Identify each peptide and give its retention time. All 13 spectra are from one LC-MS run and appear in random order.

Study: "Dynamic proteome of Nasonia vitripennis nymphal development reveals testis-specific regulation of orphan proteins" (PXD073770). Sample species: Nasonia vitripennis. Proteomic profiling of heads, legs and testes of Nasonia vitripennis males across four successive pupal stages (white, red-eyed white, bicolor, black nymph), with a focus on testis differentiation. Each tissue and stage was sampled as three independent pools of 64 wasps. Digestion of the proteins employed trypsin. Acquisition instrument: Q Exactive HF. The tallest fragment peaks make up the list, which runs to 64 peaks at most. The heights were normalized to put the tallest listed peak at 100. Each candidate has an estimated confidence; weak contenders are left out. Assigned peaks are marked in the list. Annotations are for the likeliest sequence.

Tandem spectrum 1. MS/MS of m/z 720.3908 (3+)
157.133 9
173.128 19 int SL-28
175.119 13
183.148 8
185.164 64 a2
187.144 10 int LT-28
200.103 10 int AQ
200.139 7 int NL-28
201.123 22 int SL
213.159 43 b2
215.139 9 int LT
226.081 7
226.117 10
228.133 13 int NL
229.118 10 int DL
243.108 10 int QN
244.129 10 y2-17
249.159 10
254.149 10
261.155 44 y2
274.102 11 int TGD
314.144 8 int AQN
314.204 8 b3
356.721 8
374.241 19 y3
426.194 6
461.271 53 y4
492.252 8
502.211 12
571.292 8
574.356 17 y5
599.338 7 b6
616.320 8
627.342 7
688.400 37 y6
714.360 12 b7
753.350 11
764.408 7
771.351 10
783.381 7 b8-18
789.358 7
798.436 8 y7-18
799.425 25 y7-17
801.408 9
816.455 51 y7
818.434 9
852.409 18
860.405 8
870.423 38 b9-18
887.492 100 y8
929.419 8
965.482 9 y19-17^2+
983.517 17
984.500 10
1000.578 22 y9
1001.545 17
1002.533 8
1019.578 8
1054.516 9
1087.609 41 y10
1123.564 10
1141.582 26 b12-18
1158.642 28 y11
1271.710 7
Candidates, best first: {"VLTGDLDSSLASLAQNLSINK": "very strong"}
Eluted at 86.3 min

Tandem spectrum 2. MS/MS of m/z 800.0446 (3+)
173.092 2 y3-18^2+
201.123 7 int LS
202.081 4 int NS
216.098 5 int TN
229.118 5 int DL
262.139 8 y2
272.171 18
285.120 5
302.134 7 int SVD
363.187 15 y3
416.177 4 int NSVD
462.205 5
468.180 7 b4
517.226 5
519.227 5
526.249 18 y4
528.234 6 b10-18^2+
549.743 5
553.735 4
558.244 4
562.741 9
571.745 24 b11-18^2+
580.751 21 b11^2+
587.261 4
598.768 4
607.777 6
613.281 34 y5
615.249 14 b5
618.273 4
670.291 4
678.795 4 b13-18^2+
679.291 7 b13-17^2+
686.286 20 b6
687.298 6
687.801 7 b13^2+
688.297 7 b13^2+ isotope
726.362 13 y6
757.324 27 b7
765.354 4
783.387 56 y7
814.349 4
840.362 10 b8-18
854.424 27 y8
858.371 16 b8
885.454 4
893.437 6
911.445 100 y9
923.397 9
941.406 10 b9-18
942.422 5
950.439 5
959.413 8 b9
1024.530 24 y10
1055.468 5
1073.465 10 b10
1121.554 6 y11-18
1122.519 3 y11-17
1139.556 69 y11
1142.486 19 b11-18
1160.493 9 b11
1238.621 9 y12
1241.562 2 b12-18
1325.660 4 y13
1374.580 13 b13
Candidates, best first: {"SDQHFAATTNSVDLGAGLSYTDK": "very strong"}
Eluted at 59.4 min

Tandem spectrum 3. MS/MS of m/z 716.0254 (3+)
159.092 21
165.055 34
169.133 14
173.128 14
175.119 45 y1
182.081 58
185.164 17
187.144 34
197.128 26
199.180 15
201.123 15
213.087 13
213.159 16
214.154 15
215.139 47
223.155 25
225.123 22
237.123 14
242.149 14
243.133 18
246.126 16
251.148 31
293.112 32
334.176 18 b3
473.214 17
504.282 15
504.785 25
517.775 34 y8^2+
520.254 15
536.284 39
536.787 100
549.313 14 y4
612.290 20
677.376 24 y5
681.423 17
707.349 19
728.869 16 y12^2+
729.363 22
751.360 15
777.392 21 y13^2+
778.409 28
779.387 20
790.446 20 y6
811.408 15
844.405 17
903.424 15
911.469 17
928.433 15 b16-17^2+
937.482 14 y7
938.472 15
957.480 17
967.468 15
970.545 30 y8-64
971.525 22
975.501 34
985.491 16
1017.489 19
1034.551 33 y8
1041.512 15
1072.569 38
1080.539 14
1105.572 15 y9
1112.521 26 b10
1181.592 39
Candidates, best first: {"LGYVC(cam)PHDVAPM(ox)LQQFVR": "very strong"}
Eluted at 69.7 min

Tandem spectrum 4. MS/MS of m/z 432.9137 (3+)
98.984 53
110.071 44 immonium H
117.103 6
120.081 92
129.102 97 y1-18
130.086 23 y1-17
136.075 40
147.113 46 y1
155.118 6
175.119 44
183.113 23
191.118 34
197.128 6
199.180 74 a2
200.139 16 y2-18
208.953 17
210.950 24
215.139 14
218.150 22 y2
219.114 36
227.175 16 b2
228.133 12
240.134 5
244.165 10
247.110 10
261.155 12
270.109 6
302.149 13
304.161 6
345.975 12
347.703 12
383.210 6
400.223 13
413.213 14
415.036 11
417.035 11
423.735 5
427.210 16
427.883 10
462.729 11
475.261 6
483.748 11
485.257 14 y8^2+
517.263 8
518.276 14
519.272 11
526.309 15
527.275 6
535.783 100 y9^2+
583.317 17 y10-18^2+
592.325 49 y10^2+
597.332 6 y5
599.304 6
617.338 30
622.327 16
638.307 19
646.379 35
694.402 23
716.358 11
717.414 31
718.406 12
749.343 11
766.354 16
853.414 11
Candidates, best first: {"LLTSEREIHAK": "very strong"}
Eluted at 18.2 min

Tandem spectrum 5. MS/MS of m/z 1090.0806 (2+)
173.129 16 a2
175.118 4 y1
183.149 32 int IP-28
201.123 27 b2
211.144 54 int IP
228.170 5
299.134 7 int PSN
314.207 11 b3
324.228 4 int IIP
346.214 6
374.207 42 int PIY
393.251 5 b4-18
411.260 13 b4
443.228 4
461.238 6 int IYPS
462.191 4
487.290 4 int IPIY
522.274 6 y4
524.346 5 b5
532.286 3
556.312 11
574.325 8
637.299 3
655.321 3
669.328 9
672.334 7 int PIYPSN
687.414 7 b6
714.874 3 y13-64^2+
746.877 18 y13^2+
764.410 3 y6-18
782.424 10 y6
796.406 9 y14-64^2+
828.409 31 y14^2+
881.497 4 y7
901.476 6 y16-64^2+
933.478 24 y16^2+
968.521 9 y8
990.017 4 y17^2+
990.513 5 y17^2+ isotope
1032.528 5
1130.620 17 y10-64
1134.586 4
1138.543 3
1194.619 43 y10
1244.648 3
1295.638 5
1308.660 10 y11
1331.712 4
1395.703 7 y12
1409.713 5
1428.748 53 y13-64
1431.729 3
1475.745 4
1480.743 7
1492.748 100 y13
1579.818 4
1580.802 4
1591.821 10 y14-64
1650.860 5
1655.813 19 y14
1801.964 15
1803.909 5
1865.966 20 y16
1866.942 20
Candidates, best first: {"SIIPIYPSNPESVIFSM(ox)LR": "very strong"}
Eluted at 86.3 min

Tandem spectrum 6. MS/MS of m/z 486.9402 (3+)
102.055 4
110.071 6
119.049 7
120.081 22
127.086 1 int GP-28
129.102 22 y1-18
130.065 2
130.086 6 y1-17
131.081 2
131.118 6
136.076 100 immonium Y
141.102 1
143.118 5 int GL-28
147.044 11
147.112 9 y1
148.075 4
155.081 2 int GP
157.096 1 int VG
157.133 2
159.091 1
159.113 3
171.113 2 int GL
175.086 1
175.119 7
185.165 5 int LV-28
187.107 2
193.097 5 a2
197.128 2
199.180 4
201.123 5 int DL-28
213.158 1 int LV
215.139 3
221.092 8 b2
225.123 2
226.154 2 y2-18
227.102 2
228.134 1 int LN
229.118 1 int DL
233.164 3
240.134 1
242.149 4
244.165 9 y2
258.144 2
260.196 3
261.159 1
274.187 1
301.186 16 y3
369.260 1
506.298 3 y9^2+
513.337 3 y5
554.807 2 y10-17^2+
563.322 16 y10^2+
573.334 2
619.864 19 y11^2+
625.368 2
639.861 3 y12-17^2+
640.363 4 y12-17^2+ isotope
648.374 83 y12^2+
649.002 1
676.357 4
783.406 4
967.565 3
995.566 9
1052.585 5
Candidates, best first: {"YGLNNIRDLVGPK": "very strong"}
Eluted at 61.7 min

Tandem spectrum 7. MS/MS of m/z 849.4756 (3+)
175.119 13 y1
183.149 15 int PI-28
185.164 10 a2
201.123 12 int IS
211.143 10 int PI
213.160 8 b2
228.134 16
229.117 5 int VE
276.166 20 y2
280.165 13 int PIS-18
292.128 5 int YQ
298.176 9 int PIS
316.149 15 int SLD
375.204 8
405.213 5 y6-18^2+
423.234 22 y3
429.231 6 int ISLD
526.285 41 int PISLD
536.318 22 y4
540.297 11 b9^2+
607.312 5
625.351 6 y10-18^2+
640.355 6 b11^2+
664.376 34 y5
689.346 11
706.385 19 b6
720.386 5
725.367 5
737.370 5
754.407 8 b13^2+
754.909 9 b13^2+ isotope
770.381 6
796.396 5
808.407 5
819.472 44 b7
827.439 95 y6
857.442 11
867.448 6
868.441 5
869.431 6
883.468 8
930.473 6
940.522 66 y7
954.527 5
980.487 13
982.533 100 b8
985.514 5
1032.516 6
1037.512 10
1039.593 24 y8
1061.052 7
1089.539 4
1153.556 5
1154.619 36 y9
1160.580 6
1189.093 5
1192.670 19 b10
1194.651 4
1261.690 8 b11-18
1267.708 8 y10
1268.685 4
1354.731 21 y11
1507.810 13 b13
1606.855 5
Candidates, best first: {"VIVEHQIYPISLDVLYQIFTR": "very strong"}
Eluted at 89.5 min

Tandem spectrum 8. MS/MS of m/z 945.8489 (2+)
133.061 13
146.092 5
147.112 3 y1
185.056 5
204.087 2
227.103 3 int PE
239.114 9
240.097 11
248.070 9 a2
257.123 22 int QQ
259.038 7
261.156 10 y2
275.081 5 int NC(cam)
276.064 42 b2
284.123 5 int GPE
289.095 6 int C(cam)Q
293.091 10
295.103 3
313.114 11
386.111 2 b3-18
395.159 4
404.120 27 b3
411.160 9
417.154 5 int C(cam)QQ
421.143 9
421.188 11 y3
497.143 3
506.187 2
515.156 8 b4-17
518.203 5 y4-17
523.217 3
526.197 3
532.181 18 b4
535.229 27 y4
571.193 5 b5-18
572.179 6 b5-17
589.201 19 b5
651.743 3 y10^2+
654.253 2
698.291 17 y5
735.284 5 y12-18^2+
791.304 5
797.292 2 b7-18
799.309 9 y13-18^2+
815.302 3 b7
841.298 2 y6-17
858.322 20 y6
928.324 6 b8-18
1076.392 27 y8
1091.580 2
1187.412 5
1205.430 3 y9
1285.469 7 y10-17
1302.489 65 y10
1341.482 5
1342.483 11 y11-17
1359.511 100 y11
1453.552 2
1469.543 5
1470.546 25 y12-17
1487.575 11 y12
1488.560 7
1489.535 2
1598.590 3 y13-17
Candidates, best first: {"DC(cam)QQGPEMSC(cam)YNC(cam)NK": "very strong"}
Eluted at 30.6 min

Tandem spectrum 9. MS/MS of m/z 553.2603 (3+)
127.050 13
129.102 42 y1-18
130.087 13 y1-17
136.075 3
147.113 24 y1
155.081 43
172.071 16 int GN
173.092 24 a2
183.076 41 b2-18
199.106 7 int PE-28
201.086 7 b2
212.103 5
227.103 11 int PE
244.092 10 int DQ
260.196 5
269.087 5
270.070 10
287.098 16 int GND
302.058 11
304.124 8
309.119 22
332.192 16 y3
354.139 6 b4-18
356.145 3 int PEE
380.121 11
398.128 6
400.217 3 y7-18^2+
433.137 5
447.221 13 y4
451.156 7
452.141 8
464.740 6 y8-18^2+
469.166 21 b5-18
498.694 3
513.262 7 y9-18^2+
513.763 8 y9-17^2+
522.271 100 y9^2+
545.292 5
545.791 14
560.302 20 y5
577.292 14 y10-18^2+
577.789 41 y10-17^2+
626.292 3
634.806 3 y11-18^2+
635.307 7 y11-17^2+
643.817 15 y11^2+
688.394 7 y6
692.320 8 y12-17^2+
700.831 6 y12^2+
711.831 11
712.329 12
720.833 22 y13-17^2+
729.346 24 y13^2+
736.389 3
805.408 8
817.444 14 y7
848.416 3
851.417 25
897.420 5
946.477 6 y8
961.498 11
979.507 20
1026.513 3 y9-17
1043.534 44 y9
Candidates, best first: {"EAGNDQPEEKLDNAK": "very strong"}
Eluted at 18.4 min

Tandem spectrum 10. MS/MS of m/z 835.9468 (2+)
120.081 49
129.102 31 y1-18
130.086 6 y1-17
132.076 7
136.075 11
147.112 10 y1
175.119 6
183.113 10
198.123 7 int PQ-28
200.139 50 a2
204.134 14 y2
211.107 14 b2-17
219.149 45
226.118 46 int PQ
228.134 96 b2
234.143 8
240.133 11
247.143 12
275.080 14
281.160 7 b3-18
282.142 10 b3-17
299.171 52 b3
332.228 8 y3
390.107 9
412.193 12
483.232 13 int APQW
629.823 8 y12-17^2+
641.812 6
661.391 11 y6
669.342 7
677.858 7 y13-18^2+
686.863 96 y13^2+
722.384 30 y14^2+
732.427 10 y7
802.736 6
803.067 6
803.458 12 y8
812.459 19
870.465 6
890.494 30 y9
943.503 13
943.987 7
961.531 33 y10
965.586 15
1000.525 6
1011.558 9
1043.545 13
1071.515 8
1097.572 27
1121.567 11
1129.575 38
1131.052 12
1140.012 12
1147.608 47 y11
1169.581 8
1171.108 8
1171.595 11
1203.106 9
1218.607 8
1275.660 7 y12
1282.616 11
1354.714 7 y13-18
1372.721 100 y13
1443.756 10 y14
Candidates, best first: {"NLAPQWASAASELKGK": "very strong"}
Eluted at 55.0 min

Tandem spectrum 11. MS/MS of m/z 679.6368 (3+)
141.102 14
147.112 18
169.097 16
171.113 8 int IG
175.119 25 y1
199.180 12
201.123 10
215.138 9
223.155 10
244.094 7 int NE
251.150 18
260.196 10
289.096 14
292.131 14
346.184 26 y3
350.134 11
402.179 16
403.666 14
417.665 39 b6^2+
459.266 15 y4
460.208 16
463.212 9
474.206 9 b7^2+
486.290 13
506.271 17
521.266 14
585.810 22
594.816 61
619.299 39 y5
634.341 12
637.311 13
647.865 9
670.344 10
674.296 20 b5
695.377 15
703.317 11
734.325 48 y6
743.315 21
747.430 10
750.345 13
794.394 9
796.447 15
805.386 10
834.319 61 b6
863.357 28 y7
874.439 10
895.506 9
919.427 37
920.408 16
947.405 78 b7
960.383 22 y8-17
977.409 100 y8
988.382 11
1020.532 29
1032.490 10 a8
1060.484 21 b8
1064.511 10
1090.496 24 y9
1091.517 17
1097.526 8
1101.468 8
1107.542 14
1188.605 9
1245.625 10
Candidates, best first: {"C(cam)ERVEC(cam)IINEDC(cam)IGNR": "very strong"}
Eluted at 47.5 min

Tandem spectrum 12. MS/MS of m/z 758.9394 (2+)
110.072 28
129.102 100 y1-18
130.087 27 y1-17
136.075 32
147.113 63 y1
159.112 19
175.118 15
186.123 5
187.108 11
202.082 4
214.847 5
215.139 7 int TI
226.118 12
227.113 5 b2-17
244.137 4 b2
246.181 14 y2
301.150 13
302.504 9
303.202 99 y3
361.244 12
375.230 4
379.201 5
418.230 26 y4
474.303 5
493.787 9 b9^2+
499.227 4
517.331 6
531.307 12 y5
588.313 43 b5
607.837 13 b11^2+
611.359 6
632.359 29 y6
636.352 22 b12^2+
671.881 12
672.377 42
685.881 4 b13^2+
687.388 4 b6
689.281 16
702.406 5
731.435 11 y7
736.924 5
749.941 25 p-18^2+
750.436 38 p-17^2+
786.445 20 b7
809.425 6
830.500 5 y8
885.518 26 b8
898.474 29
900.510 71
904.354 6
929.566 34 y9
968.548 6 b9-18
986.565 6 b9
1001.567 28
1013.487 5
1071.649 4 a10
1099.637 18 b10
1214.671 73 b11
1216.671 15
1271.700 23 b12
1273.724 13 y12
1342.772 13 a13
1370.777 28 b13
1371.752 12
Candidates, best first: {"SRKTDVVVTIDGVK": "very strong"}
Eluted at 32.3 min

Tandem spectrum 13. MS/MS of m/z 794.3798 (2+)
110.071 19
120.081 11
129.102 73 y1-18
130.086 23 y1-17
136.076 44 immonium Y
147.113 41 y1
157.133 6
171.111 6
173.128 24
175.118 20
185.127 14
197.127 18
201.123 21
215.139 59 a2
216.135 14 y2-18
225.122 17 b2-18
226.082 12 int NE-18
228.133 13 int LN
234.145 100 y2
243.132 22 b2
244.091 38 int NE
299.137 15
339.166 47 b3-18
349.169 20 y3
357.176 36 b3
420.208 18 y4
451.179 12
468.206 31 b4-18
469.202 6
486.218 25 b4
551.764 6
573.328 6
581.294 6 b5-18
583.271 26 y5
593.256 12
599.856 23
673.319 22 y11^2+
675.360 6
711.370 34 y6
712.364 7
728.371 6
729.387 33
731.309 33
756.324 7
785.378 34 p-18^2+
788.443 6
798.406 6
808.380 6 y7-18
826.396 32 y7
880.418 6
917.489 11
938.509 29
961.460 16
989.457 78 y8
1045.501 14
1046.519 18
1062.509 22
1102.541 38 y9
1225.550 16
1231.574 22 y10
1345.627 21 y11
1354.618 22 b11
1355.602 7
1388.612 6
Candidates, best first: {"ELNELYDKYADSK": "very strong"}
Eluted at 46.7 min